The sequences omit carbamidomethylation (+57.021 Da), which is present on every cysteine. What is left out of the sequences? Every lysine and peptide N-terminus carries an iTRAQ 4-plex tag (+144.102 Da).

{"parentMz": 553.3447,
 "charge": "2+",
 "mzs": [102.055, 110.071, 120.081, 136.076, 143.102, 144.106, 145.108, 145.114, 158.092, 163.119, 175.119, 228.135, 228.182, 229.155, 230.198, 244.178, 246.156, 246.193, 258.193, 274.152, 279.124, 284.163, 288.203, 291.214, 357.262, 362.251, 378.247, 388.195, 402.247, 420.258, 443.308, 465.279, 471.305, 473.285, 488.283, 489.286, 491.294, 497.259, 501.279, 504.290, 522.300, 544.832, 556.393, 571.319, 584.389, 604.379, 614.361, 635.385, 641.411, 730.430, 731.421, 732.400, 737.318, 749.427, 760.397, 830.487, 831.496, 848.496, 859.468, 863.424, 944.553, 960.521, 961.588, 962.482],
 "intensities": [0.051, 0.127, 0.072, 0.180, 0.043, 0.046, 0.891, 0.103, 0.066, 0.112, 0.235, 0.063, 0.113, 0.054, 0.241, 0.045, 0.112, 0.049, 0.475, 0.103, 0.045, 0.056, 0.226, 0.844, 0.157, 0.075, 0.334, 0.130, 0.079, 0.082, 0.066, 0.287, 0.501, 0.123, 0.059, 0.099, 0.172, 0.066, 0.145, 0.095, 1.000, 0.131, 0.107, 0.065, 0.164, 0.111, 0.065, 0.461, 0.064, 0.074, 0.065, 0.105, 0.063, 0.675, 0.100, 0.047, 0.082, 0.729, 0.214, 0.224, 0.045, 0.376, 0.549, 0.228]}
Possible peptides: {"IVNLGSSK": "firm"}
Modifications: only the fixed ones
Monoisotopic mass: 1104.6746 Da
Error: +0.2 ppm
Share of listed intensity explained: 60%
Bond coverage: 7 of 7
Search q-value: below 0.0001
Organism: Mus musculus
Precursor neutral mass: 1104.675 Da
Residues the ladder does not order: none
Interpreted peaks: 522.300 [y4], 145.108 [tag ion], 291.214 [y1], 848.496 [y7], 749.427 [y6], 471.305 [b3], 258.193 [b1], 635.385 [y5], 378.247 [y2], 465.279 [y3], 230.198 [a1], 584.389 [b4], 357.262 [b2], 544.832 [parent-NH3^2], 556.393 [a4], 732.400 [y6-NH3], 504.290 [y4-H2O], 443.308 [a3], 731.421 [y6-H2O], 641.411 [b5], 228.135 [int. NL], 830.487 [y7-H2O]

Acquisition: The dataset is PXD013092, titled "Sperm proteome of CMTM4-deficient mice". The sample was taken from Mus musculus. Conditions of this sample: material: sperm; itraq mix: Cmtm4 knockout and wild type. The peptides result from digestion with trypsin. Instrument: Q Exactive.